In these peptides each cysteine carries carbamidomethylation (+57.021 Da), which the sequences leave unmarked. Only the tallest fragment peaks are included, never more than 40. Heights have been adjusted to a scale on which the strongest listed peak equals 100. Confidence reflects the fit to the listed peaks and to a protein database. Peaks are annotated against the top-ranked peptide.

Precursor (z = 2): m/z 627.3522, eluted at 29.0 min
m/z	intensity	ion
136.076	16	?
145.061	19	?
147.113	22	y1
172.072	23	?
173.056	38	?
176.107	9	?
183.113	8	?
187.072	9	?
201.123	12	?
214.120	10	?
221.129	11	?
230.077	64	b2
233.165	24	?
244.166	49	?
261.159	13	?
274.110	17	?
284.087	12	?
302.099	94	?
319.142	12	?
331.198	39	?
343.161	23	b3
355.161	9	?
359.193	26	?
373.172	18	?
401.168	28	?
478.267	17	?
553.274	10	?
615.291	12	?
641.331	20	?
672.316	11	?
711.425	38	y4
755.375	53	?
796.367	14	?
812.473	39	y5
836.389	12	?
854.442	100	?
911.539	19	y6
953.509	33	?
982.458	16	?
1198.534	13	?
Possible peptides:
- DNLVTPK(bio)IK | 90%
PTMs: biotinylation on K7
Molecular formula: C56H96N14O16S
Precursor mass error: +3.9 ppm
Intensity explained: 20%
Bonds covered: 5 of 8
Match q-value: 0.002

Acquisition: Protease: trypsin. These are HCD spectra.